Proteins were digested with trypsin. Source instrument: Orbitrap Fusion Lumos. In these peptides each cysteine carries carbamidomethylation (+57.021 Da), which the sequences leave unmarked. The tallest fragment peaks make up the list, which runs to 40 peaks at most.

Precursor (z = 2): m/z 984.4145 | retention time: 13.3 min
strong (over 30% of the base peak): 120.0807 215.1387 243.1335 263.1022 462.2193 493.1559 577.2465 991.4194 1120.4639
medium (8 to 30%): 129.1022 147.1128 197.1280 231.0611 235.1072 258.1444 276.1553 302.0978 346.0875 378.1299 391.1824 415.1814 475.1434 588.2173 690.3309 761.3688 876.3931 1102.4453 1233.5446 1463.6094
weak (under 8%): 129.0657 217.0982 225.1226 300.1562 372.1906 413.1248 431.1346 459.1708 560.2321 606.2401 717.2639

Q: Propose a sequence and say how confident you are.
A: EIFDDDLEDDALDADEK, very strong

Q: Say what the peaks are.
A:
215.14	a(2)
120.08	immonium F
577.25	y(5)
462.22	y(4)
1120.46	y(10)
493.16	FDDD internal
991.42	y(9)
263.10	FD internal
243.13	b(2)
761.37	y(7)
276.16	y(2)
346.09	DDD internal
378.13	FDD internal
690.33	y(6)
391.18	y(3)
876.39	y(8)
1233.54	y(11)
302.10	DDA internal
258.14	y(2)-H2O
235.11	FD-CO internal
1463.61	y(13)
1102.45	y(10)-H2O
415.18	DDAL internal
129.10	y(1)-H2O
231.06	DD internal
147.11	y(1)
225.12	b(2)-H2O
372.19	b(3)-H2O
459.17	DDDL internal
300.16	DAL internal